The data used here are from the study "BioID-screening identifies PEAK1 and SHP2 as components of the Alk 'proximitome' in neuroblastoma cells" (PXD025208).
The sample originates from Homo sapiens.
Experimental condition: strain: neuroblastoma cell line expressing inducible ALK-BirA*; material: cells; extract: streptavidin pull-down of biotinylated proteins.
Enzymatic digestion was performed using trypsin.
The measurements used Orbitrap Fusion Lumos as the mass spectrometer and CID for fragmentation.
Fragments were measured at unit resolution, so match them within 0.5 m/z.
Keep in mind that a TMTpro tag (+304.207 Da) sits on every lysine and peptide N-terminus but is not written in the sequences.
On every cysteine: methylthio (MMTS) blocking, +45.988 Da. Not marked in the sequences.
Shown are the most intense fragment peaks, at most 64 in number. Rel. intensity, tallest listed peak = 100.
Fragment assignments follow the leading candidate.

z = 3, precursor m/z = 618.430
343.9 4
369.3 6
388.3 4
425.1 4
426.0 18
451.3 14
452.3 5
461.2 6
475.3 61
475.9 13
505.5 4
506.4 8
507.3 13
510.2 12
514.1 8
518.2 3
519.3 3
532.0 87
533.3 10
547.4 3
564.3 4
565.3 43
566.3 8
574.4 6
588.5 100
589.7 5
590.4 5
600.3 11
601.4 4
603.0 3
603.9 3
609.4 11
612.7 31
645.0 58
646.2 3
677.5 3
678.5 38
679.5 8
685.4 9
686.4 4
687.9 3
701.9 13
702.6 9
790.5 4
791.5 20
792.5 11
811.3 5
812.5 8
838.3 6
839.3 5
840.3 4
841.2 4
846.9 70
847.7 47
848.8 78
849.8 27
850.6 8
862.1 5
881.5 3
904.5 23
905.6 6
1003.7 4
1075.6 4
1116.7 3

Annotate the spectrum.
y1 +K	451.3
y2 +N	565.3
y3 +L	678.5
y4 +I	791.5
y5 +L	904.5
y6 +V	1003.7
y7 +L	1116.7
b1^2+ +K	369.3
b2^2+ +L	426.0
b3^2+ +V	475.3
b4^2+ +L	532.0
b5^2+ +I	588.5
b6^2+ +L	645.0
b7^2+ +N	701.9
prec-H2O^3+	612.7
y1 M+1	452.3
y2 M+1	566.3
y3 M+1	679.5
y4 M+1	792.5
y5 M+1	905.6

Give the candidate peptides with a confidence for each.
KLVLILNK (0.99)

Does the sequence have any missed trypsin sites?
Yes: after K1 (1 in all).

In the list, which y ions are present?
y1, y2, y3, y4, y5, y6 and y7.